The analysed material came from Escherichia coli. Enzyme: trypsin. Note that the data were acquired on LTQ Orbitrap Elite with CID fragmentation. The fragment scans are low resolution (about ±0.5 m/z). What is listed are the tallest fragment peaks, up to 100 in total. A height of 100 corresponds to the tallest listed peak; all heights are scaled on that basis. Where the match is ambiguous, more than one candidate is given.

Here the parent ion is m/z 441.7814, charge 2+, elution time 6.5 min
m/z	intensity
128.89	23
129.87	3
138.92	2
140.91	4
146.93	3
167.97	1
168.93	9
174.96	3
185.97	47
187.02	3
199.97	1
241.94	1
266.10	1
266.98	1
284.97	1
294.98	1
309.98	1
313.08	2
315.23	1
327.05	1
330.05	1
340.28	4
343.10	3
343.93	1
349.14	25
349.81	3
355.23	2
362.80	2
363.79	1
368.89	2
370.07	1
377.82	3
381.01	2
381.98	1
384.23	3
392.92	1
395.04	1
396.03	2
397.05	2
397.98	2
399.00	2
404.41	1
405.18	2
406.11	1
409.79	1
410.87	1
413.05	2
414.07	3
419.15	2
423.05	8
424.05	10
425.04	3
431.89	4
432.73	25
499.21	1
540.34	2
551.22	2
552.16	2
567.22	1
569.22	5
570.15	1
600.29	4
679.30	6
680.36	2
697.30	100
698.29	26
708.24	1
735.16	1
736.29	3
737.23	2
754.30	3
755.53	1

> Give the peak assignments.
146.93 = y1 +K, 343.10 = y3 +PV, 600.29 = y5 +TR, 697.30 = y6 +P, 349.14 = y6^2, 185.97 = b2 +GK, 384.23 = b4 +PT, 540.34 = b5 +R, 736.29 = b7 +PV, 128.89 = y1-18, 679.30 = y6-18, 168.93 = b2-17, 432.73 = p-18^2, 698.29 = y6+i

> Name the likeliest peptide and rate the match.
  GKPTRPVK (secure)